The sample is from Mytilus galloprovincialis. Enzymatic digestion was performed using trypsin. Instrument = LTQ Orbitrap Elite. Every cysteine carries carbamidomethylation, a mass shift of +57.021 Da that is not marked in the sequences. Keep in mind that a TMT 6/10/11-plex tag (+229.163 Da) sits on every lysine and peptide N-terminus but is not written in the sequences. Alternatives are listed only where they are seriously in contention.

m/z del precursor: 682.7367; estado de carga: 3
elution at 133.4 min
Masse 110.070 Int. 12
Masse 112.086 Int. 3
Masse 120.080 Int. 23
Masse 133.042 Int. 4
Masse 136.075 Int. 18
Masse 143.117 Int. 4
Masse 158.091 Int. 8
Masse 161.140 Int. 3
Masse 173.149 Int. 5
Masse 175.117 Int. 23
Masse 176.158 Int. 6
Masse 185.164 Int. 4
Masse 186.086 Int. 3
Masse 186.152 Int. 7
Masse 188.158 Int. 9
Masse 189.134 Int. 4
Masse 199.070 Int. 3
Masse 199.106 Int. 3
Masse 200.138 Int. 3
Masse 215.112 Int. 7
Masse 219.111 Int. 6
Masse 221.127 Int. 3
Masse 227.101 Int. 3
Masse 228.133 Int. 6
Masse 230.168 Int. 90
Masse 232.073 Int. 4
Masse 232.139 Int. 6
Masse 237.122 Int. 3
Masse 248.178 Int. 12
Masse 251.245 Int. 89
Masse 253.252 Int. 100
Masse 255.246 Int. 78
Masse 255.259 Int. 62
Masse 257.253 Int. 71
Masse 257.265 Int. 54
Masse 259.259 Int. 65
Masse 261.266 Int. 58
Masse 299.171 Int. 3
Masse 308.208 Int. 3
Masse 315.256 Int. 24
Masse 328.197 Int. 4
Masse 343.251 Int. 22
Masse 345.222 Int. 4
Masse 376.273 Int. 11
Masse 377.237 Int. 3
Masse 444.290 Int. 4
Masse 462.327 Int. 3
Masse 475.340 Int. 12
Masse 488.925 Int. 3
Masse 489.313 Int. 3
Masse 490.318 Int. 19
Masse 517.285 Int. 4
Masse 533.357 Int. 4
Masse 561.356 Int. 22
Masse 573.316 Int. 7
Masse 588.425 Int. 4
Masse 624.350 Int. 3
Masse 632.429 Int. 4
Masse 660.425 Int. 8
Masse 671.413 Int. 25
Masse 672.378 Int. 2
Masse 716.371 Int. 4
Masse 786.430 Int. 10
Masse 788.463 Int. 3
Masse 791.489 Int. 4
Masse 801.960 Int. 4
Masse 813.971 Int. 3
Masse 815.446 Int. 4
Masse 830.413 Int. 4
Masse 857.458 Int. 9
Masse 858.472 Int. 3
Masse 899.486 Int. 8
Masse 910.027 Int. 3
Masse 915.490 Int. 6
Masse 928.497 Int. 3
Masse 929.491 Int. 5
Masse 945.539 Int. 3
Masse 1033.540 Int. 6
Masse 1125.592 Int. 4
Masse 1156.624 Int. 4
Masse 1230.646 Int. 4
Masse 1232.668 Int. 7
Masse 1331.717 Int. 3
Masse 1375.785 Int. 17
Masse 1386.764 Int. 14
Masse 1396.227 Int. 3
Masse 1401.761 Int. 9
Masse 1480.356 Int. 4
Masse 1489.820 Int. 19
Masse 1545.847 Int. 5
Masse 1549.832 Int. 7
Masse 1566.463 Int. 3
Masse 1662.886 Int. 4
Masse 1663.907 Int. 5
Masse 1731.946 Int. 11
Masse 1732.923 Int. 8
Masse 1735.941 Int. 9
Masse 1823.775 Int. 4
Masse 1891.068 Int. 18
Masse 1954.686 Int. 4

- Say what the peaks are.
  imm R-17	112.086
imm F	120.080
y1-17	158.091
y1	175.117
y2-17	215.112
int. AVG	228.133
intact tag	230.168
y2	232.139
a1	315.256
y3-17	328.197
b1	343.251
y3	345.222
y4	444.290
a2	462.327
b2	490.318
a3	533.357
b3	561.356
a4	632.429
b4	660.425
y6	671.413
int. KEDN	716.371
b11^2+	801.960
y8	915.490
b9	1375.785
y11	1386.764
b10	1489.820

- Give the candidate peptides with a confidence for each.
  - LFAVGGKEDNLVLGR | 99%
Probably co-isolated: TQNVNAACAIANIVK (3+, m/z 682.39): y1 376.273, y2 475.340, b3 573.316, y3 588.425, b4 672.378, b6 857.458, b7 928.497